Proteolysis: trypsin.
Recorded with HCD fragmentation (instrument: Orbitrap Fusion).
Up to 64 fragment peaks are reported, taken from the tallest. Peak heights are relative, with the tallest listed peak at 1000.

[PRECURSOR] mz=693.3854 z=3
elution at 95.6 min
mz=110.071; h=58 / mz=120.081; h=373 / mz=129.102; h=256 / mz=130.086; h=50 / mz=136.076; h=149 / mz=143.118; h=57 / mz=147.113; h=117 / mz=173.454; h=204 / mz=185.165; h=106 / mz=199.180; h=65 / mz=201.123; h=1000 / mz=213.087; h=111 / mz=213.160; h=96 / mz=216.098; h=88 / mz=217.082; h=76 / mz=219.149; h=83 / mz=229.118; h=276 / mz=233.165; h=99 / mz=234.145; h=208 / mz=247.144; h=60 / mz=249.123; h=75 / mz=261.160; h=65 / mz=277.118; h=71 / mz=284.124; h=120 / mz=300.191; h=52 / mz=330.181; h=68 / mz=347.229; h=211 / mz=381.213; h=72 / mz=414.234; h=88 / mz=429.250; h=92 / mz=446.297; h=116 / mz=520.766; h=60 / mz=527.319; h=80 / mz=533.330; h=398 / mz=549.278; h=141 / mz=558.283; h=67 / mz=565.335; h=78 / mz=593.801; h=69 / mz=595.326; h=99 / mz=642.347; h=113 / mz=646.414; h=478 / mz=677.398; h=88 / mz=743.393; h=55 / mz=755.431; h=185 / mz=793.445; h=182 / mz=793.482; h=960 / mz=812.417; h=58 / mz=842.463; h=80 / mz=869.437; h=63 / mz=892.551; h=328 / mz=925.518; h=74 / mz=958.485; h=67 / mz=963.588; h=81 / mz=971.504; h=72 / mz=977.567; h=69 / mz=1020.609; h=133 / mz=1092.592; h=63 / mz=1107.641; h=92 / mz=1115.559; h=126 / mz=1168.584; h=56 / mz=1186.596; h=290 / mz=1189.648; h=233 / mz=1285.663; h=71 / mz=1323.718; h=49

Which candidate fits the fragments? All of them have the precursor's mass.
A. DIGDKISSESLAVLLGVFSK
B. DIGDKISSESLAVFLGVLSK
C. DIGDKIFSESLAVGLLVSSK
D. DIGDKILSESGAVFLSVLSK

(D)
Compare the matched b and y ions: 6 for A, 7 for B, 7 for C and 23 for D.

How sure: 99%
Assigned peaks: imm(F) = 120.081, y1-H2O = 129.102, y1-NH3 = 130.086, y1 = 147.113, a2 = 201.123, int SGA = 216.098, int SE = 217.082, int VF-CO = 219.149, b2 = 229.118, int FL-CO = 233.165, y2 = 234.145, int VF = 247.144, int FL = 261.160, int LSV = 300.191, y3 = 347.229, int IGDK = 414.234, y4 = 446.297, b10-H2O^2 = 520.766, y5 = 533.330, b11-H2O^2 = 549.278, b11^2 = 558.283, b12^2 = 593.801, b6 = 642.347, y6 = 646.414, b7 = 755.431, y7 = 793.482, b8 = 842.463, y8 = 892.551, y18^2 = 925.518, y9 = 963.588, b9 = 971.504, y10 = 1020.609, y11 = 1107.641, b11 = 1115.559, b12-H2O = 1168.584, b12 = 1186.596, b13 = 1285.663, y13 = 1323.718
Apparently also in the isolation window: VLLSTDYVPDALVEALSFK, charge 3, m/z 694.05; its peaks: b2 = 213.160, y3 = 381.213, y5 = 565.335, y7 = 793.445, y9 = 977.567, y10 = 1092.592, y11 = 1189.648